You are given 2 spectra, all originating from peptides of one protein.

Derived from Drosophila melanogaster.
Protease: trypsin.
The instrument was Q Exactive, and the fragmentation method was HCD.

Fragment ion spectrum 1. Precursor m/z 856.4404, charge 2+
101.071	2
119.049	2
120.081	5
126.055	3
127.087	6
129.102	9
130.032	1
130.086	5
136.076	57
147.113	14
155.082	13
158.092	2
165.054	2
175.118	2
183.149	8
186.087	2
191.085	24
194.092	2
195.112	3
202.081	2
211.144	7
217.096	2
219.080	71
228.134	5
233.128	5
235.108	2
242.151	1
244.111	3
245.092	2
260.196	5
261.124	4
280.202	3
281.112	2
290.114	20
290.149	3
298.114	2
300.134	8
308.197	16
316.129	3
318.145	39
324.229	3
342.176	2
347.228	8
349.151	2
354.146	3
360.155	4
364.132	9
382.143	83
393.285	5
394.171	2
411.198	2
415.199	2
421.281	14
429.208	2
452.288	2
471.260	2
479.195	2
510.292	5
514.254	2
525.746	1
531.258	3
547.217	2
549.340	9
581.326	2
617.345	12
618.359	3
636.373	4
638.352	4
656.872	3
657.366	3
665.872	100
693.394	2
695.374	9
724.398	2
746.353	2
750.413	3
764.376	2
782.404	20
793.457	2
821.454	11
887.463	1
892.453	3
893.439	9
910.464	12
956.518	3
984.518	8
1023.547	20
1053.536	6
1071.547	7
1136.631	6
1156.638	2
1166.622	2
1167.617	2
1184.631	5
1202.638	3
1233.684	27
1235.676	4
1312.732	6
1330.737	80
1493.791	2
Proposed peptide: M[Oxidation]AYPPIIQSGGAYSLK
Est. probability: 0.99
Annotation: 101.071 (Q immonium), 129.102 (y(1)-H2O), 130.086 (y(1)-NH3), 136.076 (Y immonium), 147.113 (y(1)), 155.082 (b(2)-CH4SO), 183.149 (internal PI-CO), 186.087 (internal GGA), 191.085 (a(2)), 195.112 (internal PP), 202.081 (internal SGG), 211.144 (internal PI), 219.080 (b(2)), 233.128 (internal YP-CO), 235.108 (internal AY), 242.151 (internal IQ), 260.196 (y(2)), 261.124 (internal YP), 308.197 (internal PPI), 318.145 (b(3)-CH4SO), 324.229 (internal PII), 347.228 (y(3)), 349.151 (internal GGAY), 354.146 (a(3)), 364.132 (b(3)-H2O), 382.143 (b(3)), 415.199 (b(4)-CH4SO), 421.281 (internal PPII), 452.288 (internal PIIQ), 471.260 (internal YPPI), 479.195 (b(4)), 510.292 (y(4)), 549.340 (internal PPIIQ), 581.326 (y(5)), 617.345 (y(12)++), 636.373 (internal PPIIQS), 638.352 (y(6)), 656.872 (y(13)-H2O++), 665.872 (y(13)++), 695.374 (y(7)), 782.404 (y(8)), 892.453 (y(9)-H2O), 893.439 (y(9)-NH3), 910.464 (y(9)), 1023.547 (y(10)), 1136.631 (y(11)), 1233.684 (y(12)), 1312.732 (y(13)-H2O), 1330.737 (y(13)), 1493.791 (y(14))

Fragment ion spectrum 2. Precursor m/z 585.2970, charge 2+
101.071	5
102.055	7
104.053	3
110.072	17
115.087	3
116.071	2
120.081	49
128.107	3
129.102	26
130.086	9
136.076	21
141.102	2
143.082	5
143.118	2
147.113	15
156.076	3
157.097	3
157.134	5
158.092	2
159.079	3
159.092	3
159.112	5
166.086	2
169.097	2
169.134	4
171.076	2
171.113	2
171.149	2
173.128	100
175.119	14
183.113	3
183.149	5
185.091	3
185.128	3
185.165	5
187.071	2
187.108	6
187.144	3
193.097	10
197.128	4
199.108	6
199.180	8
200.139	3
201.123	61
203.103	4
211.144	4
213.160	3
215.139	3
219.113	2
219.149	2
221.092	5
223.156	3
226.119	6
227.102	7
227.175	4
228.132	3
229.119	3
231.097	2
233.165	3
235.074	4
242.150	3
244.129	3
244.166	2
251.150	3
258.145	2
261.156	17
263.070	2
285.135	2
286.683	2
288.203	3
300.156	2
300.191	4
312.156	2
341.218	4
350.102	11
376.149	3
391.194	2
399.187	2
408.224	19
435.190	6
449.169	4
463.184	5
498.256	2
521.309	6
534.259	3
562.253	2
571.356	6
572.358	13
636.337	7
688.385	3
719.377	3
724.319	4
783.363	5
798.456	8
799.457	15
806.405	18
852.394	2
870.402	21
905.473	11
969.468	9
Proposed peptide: SLVSM[Oxidation]DIFNK
Est. probability: 0.99
Annotation: 104.053 (M immonium), 120.081 (F immonium), 129.102 (y(1)-H2O), 130.086 (y(1)-NH3), 147.113 (y(1)), 159.112 (internal VS-CO), 169.097 (internal VS-H2O), 173.128 (a(2)), 183.113 (b(2)-H2O), 185.165 (internal LV-CO), 187.108 (internal VS), 201.123 (b(2)), 213.160 (internal LV), 229.119 (internal DI), 235.074 (internal SM[Oxidation]), 244.129 (y(2)-NH3), 261.156 (y(2)), 263.070 (internal M[Oxidation]D), 300.191 (b(3)), 350.102 (internal SM[Oxidation]D), 391.194 (y(3)-NH3), 408.224 (y(3)), 449.169 (internal VSM[Oxidation]D), 463.184 (internal SM[Oxidation]DI), 521.309 (y(4)), 534.259 (b(5)), 636.337 (y(5)), 719.377 (y(6)-CH4SO), 783.363 (y(6)), 806.405 (y(7)-CH4SO), 852.394 (y(7)-H2O), 870.402 (y(7)), 905.473 (y(8)-CH4SO), 969.468 (y(8))

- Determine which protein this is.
  FACT complex subunit spt16 (dre4, Q8IRG6).

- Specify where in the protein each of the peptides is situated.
  SLVSMDIFNK (188-197), MAYPPIIQSGGAYSLK (242-257).

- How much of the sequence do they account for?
  They cover 26 of 1083 residues (2%).